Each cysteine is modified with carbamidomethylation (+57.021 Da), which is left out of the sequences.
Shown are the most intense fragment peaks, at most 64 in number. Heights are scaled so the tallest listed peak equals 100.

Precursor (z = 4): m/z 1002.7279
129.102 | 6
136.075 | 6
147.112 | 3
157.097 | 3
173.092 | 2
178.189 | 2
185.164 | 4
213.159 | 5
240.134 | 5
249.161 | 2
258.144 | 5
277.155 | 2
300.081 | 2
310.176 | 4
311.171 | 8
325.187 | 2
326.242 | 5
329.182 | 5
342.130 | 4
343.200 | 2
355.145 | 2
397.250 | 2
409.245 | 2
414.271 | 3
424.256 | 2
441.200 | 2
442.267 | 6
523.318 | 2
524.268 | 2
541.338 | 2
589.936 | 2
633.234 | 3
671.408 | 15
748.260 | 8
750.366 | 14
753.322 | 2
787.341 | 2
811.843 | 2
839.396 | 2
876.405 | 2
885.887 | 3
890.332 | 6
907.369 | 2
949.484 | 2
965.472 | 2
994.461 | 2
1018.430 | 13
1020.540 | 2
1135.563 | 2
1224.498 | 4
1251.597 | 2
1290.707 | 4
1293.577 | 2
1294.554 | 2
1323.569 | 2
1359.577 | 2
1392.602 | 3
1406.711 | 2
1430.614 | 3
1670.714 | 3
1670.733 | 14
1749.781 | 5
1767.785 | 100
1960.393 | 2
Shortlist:
  GVTALVSDAIHNDLQDDSLYLPPCYDDAAKPEDVYK (confidence 0.90)
Modified residues: only the fixed ones
Elemental formula: C176H267N43O62S
Error: +1.1 ppm
Matched intensity: 72%
Backbone bonds with an ion: 17 of 35
Measured neutral mass: 4006.882 Da
Residues whose order the peaks leave open: G1-V2, S7-L14, Q15-L21, C24-D26, A29-K30, P31-E32
Fragment matches:
  129.102 a2
  136.075 Imm-Y
  147.112 y1
  157.097 b2
  173.092 int. TA
  185.164 int. LV-CO
  213.159 int. LV
  240.134 b3-H2O
  249.161 int. LY-CO
  258.144 b3
  277.155 int. LY
  310.176 y2
  311.171 b4-H2O
  329.182 b4
  342.130 int. PED
  355.145 int. PPC
  409.245 y3
  414.271 a5
  424.256 b5-H2O
  441.200 int. PEDV
  442.267 b5
  523.318 b6-H2O
  524.268 y4
  541.338 b6
  589.936 y15^3
  633.234 int. PPCYD
  748.260 int. PPCYDD
  750.366 y6
  787.341 y13^2
  949.484 y8
  1020.540 y9
  1135.563 y10
  1406.711 b14
  1670.733 y14
  1749.781 y15-H2O
  1767.785 y15

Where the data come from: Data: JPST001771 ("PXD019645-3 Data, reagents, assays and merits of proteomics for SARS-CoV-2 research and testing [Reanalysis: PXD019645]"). Conditions of this sample: material: cells. Digest: trypsin. Acquisition instrument: Orbitrap Fusion Lumos.